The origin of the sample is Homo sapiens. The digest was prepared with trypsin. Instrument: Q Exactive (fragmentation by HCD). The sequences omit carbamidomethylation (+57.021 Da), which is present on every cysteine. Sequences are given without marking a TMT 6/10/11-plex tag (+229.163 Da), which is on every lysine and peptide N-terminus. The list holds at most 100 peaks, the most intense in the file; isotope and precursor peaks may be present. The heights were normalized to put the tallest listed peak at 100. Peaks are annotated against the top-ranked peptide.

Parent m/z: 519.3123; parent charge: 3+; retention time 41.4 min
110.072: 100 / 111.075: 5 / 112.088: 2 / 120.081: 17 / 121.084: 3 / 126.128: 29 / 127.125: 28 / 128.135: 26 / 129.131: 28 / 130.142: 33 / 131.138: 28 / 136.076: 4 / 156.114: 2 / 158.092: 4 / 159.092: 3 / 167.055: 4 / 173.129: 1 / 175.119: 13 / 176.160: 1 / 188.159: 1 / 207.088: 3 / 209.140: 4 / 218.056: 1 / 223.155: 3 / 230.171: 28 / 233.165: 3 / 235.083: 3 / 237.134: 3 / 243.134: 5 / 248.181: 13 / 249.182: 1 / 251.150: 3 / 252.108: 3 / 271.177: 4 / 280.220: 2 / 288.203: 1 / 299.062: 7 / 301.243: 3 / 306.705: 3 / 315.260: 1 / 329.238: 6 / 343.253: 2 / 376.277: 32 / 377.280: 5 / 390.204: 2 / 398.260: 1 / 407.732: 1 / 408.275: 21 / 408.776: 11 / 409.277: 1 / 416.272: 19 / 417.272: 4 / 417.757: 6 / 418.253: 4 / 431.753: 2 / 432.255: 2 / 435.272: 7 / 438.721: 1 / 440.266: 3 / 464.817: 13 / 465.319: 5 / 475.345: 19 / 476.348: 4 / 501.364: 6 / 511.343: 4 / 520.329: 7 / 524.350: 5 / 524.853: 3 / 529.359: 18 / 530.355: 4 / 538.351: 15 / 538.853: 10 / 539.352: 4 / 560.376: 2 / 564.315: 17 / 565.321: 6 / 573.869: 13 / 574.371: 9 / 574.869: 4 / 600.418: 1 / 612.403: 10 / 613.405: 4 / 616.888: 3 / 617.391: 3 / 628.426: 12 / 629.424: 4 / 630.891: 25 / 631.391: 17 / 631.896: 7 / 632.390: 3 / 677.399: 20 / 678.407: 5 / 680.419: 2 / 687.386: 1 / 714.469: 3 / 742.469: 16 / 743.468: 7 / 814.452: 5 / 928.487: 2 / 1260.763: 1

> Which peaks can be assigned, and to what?
110.072 → H immonium
111.075 → H immonium M+1
112.088 → R-NH3 immonium
120.081 → F immonium
121.084 → F immonium M+1
126.128 → reporter
127.125 → reporter
128.135 → reporter
129.131 → reporter
130.142 → reporter
131.138 → reporter
158.092 → y1-NH3
175.119 → y1
223.155 → internal-HL-CO
230.171 → intact tag
243.134 → internal-LE
251.150 → internal-HL
252.108 → internal-NH
271.177 → y2-NH3
288.203 → y2
301.243 → a1
329.238 → b1
390.204 → internal-LEF
398.260 → b2-H2O
407.732 → y6^2+
416.272 → b2
417.272 → b2 M+1
431.753 → b6-NH3^2+
432.255 → b6-NH3^2+ M+1
435.272 → y3
440.266 → b6^2+
501.364 → a3
511.343 → b3-H2O
529.359 → b3
564.315 → y4
565.321 → y4 M+1
628.426 → b4
629.424 → b4 M+1
677.399 → y5
678.407 → y5 M+1
714.469 → a5
742.469 → b5
743.468 → b5 M+1
814.452 → y6

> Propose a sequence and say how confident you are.
VSIVNHLEFLR (prob. 0.99)

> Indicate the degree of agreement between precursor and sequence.
The calculated value is m/z 519.3101, and the resulting error is +4.2 ppm.